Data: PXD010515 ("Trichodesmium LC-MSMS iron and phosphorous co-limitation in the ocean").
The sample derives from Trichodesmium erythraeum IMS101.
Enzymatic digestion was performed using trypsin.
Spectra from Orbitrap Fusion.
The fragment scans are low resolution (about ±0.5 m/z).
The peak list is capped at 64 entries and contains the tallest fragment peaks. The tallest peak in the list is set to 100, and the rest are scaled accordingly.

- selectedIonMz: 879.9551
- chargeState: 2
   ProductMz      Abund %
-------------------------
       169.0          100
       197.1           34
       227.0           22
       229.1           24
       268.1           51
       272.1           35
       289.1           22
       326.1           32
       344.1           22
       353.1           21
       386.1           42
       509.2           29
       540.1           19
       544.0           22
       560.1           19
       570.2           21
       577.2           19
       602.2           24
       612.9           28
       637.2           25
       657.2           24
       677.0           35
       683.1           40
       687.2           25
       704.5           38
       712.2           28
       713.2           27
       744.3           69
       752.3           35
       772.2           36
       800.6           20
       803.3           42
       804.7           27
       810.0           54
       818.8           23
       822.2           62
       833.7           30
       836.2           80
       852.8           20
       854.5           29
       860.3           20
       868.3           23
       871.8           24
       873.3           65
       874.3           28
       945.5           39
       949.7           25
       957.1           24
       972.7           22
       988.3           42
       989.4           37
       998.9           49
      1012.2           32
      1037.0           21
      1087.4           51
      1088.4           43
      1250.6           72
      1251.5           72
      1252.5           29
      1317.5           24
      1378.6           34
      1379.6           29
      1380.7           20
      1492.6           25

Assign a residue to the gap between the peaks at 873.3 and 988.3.
Gap of 115.0 observed, consistent with residue mass 115.0 for aspartate (D).

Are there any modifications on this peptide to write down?
None.

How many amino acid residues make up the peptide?
The peptide has 16 residues.

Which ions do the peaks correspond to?
b2 = 169.0, y11 = 1250.6, y8 = 873.3, y10 = 1087.4, b3 = 268.1, y10 isotope = 1088.4, y9 = 988.3, y2-NH3 = 272.1, y12 = 1378.6, b5 = 509.2, y12 isotope = 1379.6, y8 isotope = 874.3, p-NH3^2+ = 871.8, y5 = 602.2, b8-H2O = 868.3, y2 = 289.1, a4 = 353.1

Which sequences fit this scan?
  APVIQYVDAEALAENR	99%

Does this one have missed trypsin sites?
No missed sites.

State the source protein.
AMP-dependent synthetase and ligase (Tery_3181, Q10ZL8), residues 344 to 359.

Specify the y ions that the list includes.
y2, y5, y8, y9, y10, y11 and y12.